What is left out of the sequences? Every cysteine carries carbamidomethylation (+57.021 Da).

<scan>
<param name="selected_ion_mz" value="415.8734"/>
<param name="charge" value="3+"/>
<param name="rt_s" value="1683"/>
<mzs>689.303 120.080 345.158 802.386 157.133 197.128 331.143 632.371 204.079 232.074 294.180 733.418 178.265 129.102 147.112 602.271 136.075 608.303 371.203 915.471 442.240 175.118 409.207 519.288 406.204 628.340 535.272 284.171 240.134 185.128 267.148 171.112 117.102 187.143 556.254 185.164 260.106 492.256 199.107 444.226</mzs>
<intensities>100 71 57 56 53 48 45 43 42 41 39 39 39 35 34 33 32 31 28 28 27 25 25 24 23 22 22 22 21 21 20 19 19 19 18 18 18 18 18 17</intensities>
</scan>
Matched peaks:
- y1 +K, 147.11
- y2 +H, 284.17
- y3 +S, 371.20
- y4 +A, 442.24
- y5 +C, 602.27
- y6 +S, 689.30
- y6++, 345.16
- y7 +L, 802.39
- y8 +L, 915.47
- b2 +VC, 260.11
- b3 +A, 331.14
- b4 +L, 444.23
- y1-H2O, 129.10
Proposed peptides:
1. VCALLSCASHK | near certain
Formula: C51H88N16O16S2 | Monoisotopic mass: 1244.6006 Da | Mass error: -1.8 ppm | Share of listed intensity explained: 38% | Cleavages seen: 9 of 10 | Observed mass: 1244.598 Da | Stretches of unproven order: V1-C2

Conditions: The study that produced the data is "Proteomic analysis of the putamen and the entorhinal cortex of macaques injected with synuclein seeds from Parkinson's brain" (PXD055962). Conditions of this sample: organism: Papio (baboon). Digested with trypsin. The peptide ions were fragmented by HCD; the mass spectrometer was Orbitrap Fusion Lumos.